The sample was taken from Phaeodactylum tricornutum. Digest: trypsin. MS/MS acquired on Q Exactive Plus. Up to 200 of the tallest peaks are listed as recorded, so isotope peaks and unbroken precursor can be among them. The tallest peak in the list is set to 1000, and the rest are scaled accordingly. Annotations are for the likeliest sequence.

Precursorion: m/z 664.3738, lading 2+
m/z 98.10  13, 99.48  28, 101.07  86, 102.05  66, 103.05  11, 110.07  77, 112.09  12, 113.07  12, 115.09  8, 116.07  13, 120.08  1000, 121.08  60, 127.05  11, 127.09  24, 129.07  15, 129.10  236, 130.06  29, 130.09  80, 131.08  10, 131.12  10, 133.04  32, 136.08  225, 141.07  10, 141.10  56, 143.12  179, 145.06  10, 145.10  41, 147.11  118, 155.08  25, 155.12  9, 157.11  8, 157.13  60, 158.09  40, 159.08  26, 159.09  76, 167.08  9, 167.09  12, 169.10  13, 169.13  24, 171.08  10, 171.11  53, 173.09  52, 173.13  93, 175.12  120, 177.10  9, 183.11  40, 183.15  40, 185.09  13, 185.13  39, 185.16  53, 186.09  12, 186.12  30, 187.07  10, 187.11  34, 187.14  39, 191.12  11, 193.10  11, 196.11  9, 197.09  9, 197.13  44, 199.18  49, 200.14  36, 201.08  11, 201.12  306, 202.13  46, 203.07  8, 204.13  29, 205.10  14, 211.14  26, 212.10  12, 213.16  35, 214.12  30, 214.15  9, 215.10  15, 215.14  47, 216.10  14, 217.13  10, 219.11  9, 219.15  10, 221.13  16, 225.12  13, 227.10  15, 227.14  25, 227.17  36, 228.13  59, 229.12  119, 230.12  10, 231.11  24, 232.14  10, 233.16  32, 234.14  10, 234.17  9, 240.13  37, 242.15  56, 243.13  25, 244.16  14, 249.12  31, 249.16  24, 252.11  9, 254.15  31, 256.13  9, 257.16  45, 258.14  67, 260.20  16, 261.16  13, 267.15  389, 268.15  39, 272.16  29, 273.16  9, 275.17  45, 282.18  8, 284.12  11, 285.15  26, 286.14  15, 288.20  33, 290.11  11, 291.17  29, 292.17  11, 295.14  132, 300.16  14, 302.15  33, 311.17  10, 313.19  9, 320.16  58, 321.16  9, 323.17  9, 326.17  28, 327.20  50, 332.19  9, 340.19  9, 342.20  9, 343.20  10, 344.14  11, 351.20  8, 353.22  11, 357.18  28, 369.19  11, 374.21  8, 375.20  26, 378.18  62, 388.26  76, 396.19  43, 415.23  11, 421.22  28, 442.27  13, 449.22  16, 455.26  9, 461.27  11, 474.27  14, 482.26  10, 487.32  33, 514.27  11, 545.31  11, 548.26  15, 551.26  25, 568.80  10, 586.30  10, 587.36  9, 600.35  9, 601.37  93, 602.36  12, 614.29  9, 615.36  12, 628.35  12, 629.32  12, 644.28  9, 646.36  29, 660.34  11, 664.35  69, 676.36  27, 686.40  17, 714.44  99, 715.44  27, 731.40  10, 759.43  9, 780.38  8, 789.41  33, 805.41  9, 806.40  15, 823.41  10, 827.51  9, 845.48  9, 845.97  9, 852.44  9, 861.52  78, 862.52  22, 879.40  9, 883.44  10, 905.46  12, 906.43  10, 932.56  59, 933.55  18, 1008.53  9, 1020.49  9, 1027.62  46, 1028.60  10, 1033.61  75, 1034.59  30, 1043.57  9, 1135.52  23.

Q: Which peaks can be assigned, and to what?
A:
| m/z | ion |
|---|---|
| 147.11 | y1 +K |
| 275.17 | y2 +Q |
| 388.26 | y3 +L |
| 487.32 | y4 +V |
| 601.37 | y5 +N |
| 714.44 | y6 +I |
| 861.52 | y7 +F |
| 932.56 | y8 +A |
| 1033.61 | y9 +T |
| 295.14 | b2 +FF |
| 396.19 | b3 +T |
| 614.29 | b5 +AF |
| 129.10 | y1-H2O |
| 130.09 | y1-NH3 |
| 257.16 | y2-H2O |
| 258.14 | y2-NH3 |
| 378.18 | b3-H2O |
| 449.22 | b4-H2O |
| 823.41 | b7-H2O |
| 267.15 | a2 |
| 586.30 | a5 |
| 302.15 | internal-FTA-H2O |
| 320.16 | internal-FTA |
| 327.20 | internal-INV |
| 332.19 | internal-AFI |
| 375.20 | internal-FIN |
| 101.07 | Imm-Q |
| 120.08 | Imm-F |
| 121.08 | Imm-F 13C |
| 268.15 | a2 13C |
| 321.16 | internal-FTA 13C |
| 715.44 | y6 13C |
| 862.52 | y7 13C |
| 933.55 | y8 13C |

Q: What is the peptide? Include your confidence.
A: FFTAFINVLQK (almost certain)

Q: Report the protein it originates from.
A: Uncharacterized protein (PTTT1_LOCUS1229, A0A8J9SX49), residues 232 to 242.